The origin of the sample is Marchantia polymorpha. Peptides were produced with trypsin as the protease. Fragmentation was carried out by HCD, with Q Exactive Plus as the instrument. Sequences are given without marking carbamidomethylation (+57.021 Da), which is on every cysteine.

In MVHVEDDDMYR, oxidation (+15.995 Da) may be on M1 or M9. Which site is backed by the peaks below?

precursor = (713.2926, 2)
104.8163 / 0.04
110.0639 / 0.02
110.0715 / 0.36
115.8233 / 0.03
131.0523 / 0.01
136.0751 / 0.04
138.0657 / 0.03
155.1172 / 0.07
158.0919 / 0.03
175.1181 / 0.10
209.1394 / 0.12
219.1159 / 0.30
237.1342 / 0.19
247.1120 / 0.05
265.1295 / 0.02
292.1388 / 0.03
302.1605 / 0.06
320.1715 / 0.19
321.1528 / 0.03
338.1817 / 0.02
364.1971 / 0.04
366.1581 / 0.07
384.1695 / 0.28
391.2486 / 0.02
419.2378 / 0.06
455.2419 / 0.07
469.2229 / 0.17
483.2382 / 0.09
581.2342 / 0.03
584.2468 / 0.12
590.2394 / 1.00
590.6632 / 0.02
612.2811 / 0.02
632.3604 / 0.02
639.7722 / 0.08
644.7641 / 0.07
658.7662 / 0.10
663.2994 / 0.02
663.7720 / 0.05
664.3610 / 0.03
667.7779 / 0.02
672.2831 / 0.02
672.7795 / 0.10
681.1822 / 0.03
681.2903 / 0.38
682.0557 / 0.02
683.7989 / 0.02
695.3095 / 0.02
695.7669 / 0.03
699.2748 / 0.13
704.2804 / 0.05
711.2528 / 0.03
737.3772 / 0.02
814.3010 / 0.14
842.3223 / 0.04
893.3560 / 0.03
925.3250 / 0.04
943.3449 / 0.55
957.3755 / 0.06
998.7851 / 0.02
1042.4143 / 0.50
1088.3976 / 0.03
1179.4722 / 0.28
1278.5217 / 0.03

Result: site M1, M[Oxidation]VHVEDDDMYR. A fit to y9²⁺ at 590.2394, y7 at 943.3449 and y8 at 1042.4143 is obtained with M1 and not with M9.

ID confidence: almost certain, 99%
Fragment annotation: 175.1181 y1, 338.1817 y2, 469.2229 y3, 584.2468 y4, 699.2748 y5, 814.3010 y6, 943.3449 y7, 1042.4143 y8, 1179.4722 y9, 590.2394 y9²⁺, 639.7722 y10²⁺, 247.1120 b2, 384.1695 b3, 483.2382 b4, 612.2811 b5, 1088.3976 b9, 158.0919 y1-NH3, 320.1715 y2-H2O, 321.1528 y2-NH3, 925.3250 y7-H2O, 581.2342 y9-H2O²⁺, 366.1581 b3-H2O, 419.2378 b4-CH4SO, 893.3560 b8-CH4SO, 219.1159 a2, 455.2419 a4, 681.2903 parent-CH4SO²⁺, 704.2804 parent-H2O²⁺, 209.1394 int VH-CO, 237.1342 int VH, 110.0715 imm. H, 136.0751 imm. Y